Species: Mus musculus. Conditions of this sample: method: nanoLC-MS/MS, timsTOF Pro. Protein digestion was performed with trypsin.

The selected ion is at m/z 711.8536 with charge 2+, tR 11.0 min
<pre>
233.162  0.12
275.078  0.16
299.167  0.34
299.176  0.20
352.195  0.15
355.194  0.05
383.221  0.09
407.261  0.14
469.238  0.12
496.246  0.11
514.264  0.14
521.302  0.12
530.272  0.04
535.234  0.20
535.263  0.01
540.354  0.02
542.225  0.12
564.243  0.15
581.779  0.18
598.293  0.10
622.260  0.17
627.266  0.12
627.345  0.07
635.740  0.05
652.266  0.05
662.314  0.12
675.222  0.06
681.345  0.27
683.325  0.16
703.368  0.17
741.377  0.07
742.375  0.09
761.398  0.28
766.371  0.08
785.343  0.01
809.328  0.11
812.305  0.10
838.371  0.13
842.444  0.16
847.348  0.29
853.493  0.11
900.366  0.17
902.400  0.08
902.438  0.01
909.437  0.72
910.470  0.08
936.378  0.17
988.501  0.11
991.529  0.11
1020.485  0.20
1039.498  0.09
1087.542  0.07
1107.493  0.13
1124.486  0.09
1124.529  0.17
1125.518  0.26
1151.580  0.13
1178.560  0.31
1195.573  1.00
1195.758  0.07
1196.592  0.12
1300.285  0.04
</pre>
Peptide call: [+57.0215]-AVASQLDC[+57.0215]NFLK (75%)
Assigned peaks: 275.078: internal C[+57.0215]N; 299.167: b3; 407.261: y3; 496.246: b5-H2O; 514.264: b5; 521.302: y4; 535.234: internal C[+57.0215]NFL; 598.293: y10^2; 627.345: b6; 681.345: y5; 742.375: b7; 902.400: b8; 909.437: y7; 1020.485: y8-NH3; 1107.493: y9-NH3; 1124.529: y9; 1178.560: y10-NH3; 1195.573: y10